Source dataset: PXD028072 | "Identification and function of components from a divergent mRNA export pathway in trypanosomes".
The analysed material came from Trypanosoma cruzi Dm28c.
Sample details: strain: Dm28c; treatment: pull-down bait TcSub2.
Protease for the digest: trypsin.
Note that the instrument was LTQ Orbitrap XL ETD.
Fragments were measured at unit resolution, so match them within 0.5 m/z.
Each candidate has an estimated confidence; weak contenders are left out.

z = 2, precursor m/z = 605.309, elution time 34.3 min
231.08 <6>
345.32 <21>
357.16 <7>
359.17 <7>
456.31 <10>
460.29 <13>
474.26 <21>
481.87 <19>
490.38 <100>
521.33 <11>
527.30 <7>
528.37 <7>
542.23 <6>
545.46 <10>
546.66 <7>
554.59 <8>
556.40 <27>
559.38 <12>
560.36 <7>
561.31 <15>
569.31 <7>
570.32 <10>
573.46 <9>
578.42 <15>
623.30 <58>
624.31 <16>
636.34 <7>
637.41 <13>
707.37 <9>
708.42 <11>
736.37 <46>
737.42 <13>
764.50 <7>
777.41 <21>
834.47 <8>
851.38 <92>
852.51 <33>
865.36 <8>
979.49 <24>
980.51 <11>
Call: TEKDIYDAVR
Probability correct: 99%
Formula: C52H84N14O19
Calculated monoisotopic mass: 1208.6037 Da
Explained intensity: 68%
Cleavages seen: 6 of 9
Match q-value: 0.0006
Precursor neutral mass: 1208.603 Da
Residues the ladder does not order: T1-E2, A8-R10
Interpreted peaks: b2 231.08 | y3 345.32 | b3 359.17 | b4-H2O 456.31 | y4 460.29 | b4 474.26 | y8^2 490.38 | b5-H2O 569.31 | b5-NH3 570.32 | y5 623.30 | y5 iso1 624.31 | y6 736.37 | y6 iso1 737.42 | y7-NH3 834.47 | y7 851.38 | y7 iso1 852.51 | b7 865.36 | y8 979.49 | y8 iso1 980.51